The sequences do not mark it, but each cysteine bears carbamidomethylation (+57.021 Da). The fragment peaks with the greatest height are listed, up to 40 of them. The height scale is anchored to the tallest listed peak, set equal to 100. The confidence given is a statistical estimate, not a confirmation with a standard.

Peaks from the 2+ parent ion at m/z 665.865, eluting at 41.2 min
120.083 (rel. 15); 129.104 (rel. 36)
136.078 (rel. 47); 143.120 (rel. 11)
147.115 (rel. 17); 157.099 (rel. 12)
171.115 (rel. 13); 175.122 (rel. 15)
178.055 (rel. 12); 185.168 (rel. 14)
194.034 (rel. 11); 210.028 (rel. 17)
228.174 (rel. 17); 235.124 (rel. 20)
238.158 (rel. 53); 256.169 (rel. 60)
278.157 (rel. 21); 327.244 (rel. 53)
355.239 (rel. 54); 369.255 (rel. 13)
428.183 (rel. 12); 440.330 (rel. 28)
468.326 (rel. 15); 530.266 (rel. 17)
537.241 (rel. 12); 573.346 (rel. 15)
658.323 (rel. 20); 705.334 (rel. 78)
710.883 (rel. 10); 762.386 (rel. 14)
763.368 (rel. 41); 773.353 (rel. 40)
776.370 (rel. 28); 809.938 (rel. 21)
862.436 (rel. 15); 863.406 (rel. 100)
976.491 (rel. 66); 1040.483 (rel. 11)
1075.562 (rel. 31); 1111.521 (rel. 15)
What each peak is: 863.406 -> y9, 705.334 -> y7, 976.491 -> y10, 129.104 -> y1-H2O, 1075.562 -> y11, 776.370 -> y8, 278.157 -> y2, 147.115 -> y1, 537.241 -> y5, 428.183 -> int(PASGD)
Top hit: RVVISAPASGDMK [probable]
Elemental formula: C56H99N17O18S; Monoisotopic mass: 1329.7075 Da; Cleavages seen: 8 of 12; Source protein: Glyceraldehyde-3-phosphate dehydrogenase (gap, A0A2R7ZY66); Measured neutral mass: 1329.715 Da; Order taken from the database: R1-V2, P7-A8, S9-D11
Apparently also in the isolation window: KGFAEASAYDAIDGAPEER/3 at m/z 666.32, with 175.122 -> y1, 530.266 -> y4, 658.323 -> y6, 762.386 -> b8, 773.353 -> y7, 1040.483 -> b10, 1111.521 -> b11

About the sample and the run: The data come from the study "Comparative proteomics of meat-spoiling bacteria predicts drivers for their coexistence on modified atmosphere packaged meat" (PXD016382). Conditions of this sample: material: bacterial cells; medium: meat simulation medium; time: exponential growth phase. Protease used: trypsin. Acquired on Q Exactive HF-X with HCD.